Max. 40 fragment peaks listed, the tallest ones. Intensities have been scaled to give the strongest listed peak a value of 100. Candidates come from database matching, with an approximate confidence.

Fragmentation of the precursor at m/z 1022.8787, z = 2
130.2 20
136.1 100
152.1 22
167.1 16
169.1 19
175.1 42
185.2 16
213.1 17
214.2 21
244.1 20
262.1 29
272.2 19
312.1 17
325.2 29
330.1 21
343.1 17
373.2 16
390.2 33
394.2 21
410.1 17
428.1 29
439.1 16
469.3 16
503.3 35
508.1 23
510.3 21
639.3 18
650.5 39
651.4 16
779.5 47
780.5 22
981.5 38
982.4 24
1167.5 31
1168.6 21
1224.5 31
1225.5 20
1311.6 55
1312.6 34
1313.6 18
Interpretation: VNS[+79.9663]S[+79.9663]GESGGESDEFLQSR, high, 90%
Source protein: Eukaryotic translation initiation factor 5B (Eif5b, Q05D44)
Protein positions: 181-198
Order taken from the database: V1-N2, S3-E6, G9-E10, S11-D12
Fragment annotation:
1311.6: y12
779.5: y6
175.1: y1
650.5: y5
981.5: y8
503.3: y4
1312.6: y12 13C
390.2: y3
1224.5: y11
1167.5: y10
262.1: y2
982.4: y8 13C
780.5: y6 13C
214.2: b2
1168.6: y10 13C
244.1: y2-H2O
1225.5: y11 13C
651.4: y5 13C
373.2: y3-NH3

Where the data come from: Sample from Mus musculus. Instrument = Orbitrap Fusion Lumos. Fragment m/z values are accurate only to about 0.5.